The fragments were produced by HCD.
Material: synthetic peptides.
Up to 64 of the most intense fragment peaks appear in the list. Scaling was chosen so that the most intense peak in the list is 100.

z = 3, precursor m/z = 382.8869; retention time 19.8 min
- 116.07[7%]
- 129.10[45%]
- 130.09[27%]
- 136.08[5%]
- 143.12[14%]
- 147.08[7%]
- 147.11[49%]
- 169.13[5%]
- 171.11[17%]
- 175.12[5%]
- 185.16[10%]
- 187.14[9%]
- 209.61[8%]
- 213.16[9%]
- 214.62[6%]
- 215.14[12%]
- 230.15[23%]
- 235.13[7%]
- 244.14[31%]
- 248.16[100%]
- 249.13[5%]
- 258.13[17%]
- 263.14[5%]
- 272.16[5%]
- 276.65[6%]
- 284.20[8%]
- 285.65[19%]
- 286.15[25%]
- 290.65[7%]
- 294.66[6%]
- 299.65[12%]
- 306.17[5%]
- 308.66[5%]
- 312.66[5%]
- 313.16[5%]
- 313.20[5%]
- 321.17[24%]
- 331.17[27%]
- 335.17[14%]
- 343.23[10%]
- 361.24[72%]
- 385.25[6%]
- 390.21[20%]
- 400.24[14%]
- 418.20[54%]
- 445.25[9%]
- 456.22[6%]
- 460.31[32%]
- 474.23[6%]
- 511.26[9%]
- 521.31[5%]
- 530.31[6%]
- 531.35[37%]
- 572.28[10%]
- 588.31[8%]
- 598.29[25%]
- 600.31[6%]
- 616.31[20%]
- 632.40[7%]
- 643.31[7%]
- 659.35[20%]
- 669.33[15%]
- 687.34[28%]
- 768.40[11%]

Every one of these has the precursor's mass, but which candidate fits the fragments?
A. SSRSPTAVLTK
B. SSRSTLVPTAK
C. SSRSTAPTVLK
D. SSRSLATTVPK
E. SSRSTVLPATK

A, i.e. SSRSPTAVLTK. Totals of matched b and y ions: 14 for A, 5 for B, 7 for C, 6 for D and 6 for E.

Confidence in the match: near certain, 99%
Labelled peaks: 116.07: y2-NH3++, 129.10: y1-H2O, 130.09: y1-NH3, 143.12: int(AV-CO), 147.08: a2, 147.11: y1, 171.11: int(AV), 185.16: int(VL-CO), 187.14: int(LT-CO), 209.61: b4++, 213.16: int(VL), 215.14: int(LT), 230.15: y2-H2O, 248.16: y2, 249.13: b5-H2O++, 258.13: b5++, 272.16: int(TAV), 284.20: int(AVL), 299.65: b6-H2O++, 308.66: b6++, 313.16: b3-H2O, 331.17: b3, 335.17: b7-H2O++, 343.23: y3-H2O, 361.24: y3, 385.25: int(TAVL), 390.21: a4, 418.20: b4, 460.31: y4, 521.31: y10-H2O++, 530.31: y10++, 531.35: y5, 588.31: a6, 598.29: b6-H2O, 616.31: b6, 632.40: y6, 659.35: a7, 669.33: b7-H2O, 687.34: b7, 768.40: b8-H2O